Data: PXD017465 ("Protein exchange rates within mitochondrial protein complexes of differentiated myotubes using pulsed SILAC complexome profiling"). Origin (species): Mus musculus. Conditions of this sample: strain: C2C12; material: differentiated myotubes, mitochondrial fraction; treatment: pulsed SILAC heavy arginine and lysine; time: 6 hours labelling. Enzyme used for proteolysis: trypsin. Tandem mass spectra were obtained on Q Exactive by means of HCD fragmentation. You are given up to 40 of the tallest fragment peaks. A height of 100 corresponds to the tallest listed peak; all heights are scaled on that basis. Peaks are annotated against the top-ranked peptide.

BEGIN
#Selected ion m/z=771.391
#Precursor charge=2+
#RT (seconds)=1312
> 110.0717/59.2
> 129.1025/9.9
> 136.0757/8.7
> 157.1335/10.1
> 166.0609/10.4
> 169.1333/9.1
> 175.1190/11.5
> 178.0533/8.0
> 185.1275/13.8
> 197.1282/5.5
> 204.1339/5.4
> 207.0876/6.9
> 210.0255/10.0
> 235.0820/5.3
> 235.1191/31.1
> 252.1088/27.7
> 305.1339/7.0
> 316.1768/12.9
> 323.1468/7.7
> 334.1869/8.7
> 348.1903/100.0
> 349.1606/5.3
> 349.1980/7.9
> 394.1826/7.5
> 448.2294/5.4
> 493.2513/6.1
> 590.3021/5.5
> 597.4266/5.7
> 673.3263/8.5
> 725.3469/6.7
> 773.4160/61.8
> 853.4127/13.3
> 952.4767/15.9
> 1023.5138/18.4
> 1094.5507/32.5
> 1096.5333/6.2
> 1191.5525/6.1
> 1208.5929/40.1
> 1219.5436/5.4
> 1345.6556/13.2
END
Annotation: y1+ +R[+10.0083] at 185.1275, y2+ +Y at 348.1903, y5+ +VYD at 725.3469, y6+ +Q at 853.4127, y7+ +V at 952.4767, y8+ +A at 1023.5138, y9+ +A at 1094.5507, y10+ +N at 1208.5929, y11+ +H at 1345.6556, y11++ at 673.3263, b2+ +VP at 197.1282, b3+ +H at 334.1869, b4+ +N at 448.2294, b6+ +AA at 590.3021, b3-H2O+ at 316.1768, a2+ at 169.1333, internal PH at 235.1191, internal HN at 252.1088, internal HNA at 323.1468, internal PHN at 349.1606, internal HNAA at 394.1826, imm. H at 110.0717, imm. Y at 136.0757
Best match: VPHNAAVQVYDYR[+10.0083]
Confidence in the match: 0.99
Mods: a heavy SILAC label on R13 | Chemical formula: C63[13C]6H102N16[15N]4O20 | Calculated mass: 1540.7662 Da | Backbone bonds with an ion: 9 of 12 | From protein: Major vault protein (Mvp, Q9EQK5) | Location: 462-474 | Observed mass: 1540.767 Da | Stretches of unproven order: V1-P2, V9-D11